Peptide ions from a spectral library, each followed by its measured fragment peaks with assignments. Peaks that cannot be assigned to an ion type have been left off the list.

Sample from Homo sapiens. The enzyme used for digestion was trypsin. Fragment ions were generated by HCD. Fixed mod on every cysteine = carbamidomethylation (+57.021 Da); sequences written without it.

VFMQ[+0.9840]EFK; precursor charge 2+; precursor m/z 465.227
> 120.08(91) immonium F
> 129.10(13) y1-H2O
> 130.09(6) y1-NH3
> 147.11(10) y1
> 219.15(76) a2
> 233.10(6) internal MQ[+0.9840]-CO
> 241.08(2) internal Q[+0.9840]E-H2O
> 247.14(18) b2
> 249.12(2) internal EF-CO
> 251.12(9) internal FM-CO
> 259.09(8) internal Q[+0.9840]E
> 261.09(17) internal MQ[+0.9840]
> 276.17(5) y2-H2O
> 277.12(2) internal EF
> 279.12(6) internal FM
> 294.18(43) y2
> 390.13(25) internal MQ[+0.9840]E
> 405.21(18) y3-H2O
> 408.16(5) internal FMQ[+0.9840]
> 415.69(2) y6^2
> 423.22(13) y3
> 534.26(9) y4-H2O
> 537.20(10) internal FMQ[+0.9840]E
> 552.27(22) y4
> 665.30(1) y5-H2O
> 683.31(100) y5
> 812.36(1) y6-H2O
> 830.37(59) y6
Confidence: 99%

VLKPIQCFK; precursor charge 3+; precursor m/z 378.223
> 101.11(3) immonium K
> 120.08(23) immonium F
> 129.10(100) y1-H2O
> 130.09(21) y1-NH3
> 147.11(32) y1
> 185.16(8) a2
> 211.14(4) b4-NH3^2
> 339.20(5) internal PIQ
> 396.71(11) y6^2
> 452.24(3) y7-NH3^2
> 454.21(8) y3
> 460.75(4) y7^2
> 564.26(5) y4-H2O
> 565.24(7) y4-NH3
> 582.27(7) y4
> 695.35(5) y5
> 775.38(3) y6-NH3
> 792.41(42) y6
Confidence: 99%

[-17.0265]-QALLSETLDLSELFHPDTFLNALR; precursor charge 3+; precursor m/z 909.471
> 101.07(8) immonium Q
> 110.07(30) immonium H
> 120.08(38) immonium F
> 173.13(8) internal LS-CO
> 175.12(24) y1
> 201.12(17) internal LS
> 203.10(8) internal ET-CO
> 215.14(9) internal TL
> 217.08(18) internal SE
> 231.10(25) internal ET
> 268.17(6) a3
> 296.16(24) b3
> 330.17(8) internal LSE
> 381.25(25) a4
> 409.25(27) b4
> 496.27(19) b5
> 592.31(15) y10^2
> 708.36(8) b7-H2O
> 722.39(7) y12^2
> 821.41(6) y14-H2O^2
> 830.43(19) y14^2
> 834.48(17) y7
> 944.48(17) y16^2
> 1001.01(14) y17^2
> 1046.57(100) y9
> 1051.53(21) y18^2
> 1107.57(13) y19-NH3^2
> 1116.06(6) y19^2
> 1151.08(7) y20-NH3^2
> 1159.57(24) y20^2
> 1160.07(41) y20^2 M+1
> 1183.61(34) y10
> 1330.68(9) y11
Confidence: 99%

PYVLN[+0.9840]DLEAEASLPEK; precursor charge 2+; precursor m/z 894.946
> 102.06(9) immonium E
> 129.10(17) y1-H2O
> 130.09(7) y1-NH3
> 136.08(17) immonium Y
> 147.11(22) y1
> 173.13(4) internal SL-CO
> 199.11(4) internal PE-CO
> 201.09(3) internal EA
> 201.12(10) internal SL
> 215.14(16) internal LE-CO
> 227.10(8) internal PE
> 229.12(4) internal LN[+0.9840]
> 233.13(55) a2
> 243.13(7) internal LE
> 258.15(11) y2-H2O
> 261.12(100) b2
> 276.16(4) y2
> 298.18(9) internal SLP
> 344.14(6) internal LN[+0.9840]D
> 360.19(60) b3
> 373.21(45) y3
> 445.28(4) a4
> 473.28(8) b4
> 486.29(8) y4
> 644.36(7) y6
> 703.33(4) b6
> 844.44(7) y8
> 973.47(8) y9
> 1086.56(8) y10
> 1201.58(10) y11
> 1316.62(31) y12
Confidence: 99%